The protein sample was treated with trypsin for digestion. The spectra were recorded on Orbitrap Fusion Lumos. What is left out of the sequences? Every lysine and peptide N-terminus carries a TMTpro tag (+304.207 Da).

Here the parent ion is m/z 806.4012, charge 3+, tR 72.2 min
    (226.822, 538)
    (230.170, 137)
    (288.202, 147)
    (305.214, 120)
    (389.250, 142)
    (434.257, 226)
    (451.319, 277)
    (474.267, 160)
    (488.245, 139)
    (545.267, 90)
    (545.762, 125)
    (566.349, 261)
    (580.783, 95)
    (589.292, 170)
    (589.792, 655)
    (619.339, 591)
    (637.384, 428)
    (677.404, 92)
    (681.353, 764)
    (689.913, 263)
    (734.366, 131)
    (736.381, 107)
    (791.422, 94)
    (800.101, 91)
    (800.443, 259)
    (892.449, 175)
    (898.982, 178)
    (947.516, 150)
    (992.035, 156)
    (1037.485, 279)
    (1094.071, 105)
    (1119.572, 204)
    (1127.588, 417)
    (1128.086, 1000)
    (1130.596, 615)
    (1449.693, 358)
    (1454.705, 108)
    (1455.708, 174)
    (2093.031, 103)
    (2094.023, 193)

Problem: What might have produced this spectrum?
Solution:
1. FNDPNTNAYEFYADK: 0.99

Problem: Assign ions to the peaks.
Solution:
  681.353 b3
  637.384 y3
  451.319 y1
  566.349 y2
  800.443 y4
  892.449 b5
  474.267 y5 2+
  947.516 y5
  305.214 tag ion

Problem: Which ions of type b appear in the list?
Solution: b3 and b5.

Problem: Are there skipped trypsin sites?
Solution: No missed sites.

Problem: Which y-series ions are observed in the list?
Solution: y1, y2, y3, y4 and y5.

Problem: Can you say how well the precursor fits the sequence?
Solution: Calculation gives m/z 806.4017, hence an error of -0.6 ppm.